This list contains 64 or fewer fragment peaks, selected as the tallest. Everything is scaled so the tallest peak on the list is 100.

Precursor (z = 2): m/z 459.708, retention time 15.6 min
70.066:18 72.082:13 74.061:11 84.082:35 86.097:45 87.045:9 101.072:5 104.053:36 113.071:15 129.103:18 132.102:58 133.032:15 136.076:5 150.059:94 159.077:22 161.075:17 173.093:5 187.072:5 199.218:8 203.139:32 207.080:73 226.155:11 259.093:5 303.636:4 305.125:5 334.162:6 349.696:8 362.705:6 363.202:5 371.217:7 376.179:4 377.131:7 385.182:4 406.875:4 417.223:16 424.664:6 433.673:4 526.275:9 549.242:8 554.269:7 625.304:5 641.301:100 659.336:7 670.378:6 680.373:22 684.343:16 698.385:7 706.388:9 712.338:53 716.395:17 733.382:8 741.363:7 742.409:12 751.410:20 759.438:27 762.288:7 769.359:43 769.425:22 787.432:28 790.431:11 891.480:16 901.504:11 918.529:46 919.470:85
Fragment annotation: y1 +M (150.06), y2 +G (207.08), b5 (526.28), b6 +D (641.30), b7 +A (712.34), b8 +G (769.36), b8^2 (385.18), b8-H2O^2 (376.18), a7 (684.34), a8 (741.36), internal-PRGQD (554.27), internal-PRGQDA (625.30), imm(P) (70.07), imm(Q) (101.07), imm(M) (104.05)
Possible sequences:
* SPRGQDAGM, good
PTMs: none | Theoretical neutral mass: 917.4025 Da | Intensity explained: 38% | Backbone bonds with an ion: 4 of 8 | From protein: Alpha-N-acetylgalactosaminide alpha-2,6-sialyltransferase 1 (ST6GALNAC1, Q9NSC7) | Location: 138-146 | Organism: Homo sapiens | Residues whose order the peaks leave open: S1-Q5

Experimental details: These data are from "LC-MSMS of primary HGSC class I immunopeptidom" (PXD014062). Material from Homo sapiens was analysed. Recorded for this sample: material: ovarian tumor tissue; clinical group: high-grade serous ovarian carcinoma; extract: MHC class I immunoprecipitated peptides (W6/32). Measurement was carried out with no protease digestion. Measured on Q Exactive HF.